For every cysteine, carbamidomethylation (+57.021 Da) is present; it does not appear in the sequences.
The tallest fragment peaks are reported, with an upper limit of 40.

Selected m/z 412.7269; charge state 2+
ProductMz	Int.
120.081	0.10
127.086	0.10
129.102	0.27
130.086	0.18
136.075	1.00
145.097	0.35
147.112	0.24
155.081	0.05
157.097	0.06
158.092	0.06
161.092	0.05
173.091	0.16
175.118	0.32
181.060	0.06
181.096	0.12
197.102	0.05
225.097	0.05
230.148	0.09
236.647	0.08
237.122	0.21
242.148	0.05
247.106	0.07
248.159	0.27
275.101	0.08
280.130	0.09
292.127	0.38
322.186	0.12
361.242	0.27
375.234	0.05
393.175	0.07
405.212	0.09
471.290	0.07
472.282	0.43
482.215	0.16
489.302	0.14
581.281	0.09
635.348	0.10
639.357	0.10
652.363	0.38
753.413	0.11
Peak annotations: y1 +K 147.112, y2 +T 248.159, y3 +L 361.242, y4 +Q 489.302, y5 +Y 652.363, y6 +T 753.413, b2 +AT 173.091, y1-H2O 129.102, y1-NH3 130.086, y2-H2O 230.148, y4-H2O 471.290, b2-H2O 155.081, a2 145.097, int(QL) 242.148, int(YQ) 292.127, int(TYQ) 393.175, int(YQL) 405.212, imm Y 136.075
Candidate peptides: {"ATYQLTK": "99%"}
Chemical formula: C37H61N9O12
Monoisotopic mass: 823.4440 Da
Error: -5.7 ppm
Bonds covered: 6 of 6
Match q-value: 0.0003
From protein: Valine--tRNA ligase, mitochondrial (Vars2, Q3U2A8)
Organism: Mus musculus
Order not shown by the fragments: none

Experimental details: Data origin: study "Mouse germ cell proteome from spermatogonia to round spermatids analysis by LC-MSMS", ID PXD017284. The sample was obtained from Mus musculus. Recorded for this sample: material: male germ cells; fraction: fraction 2. The digestion used trypsin. Fragment spectra were generated by HCD and measured on Q Exactive HF.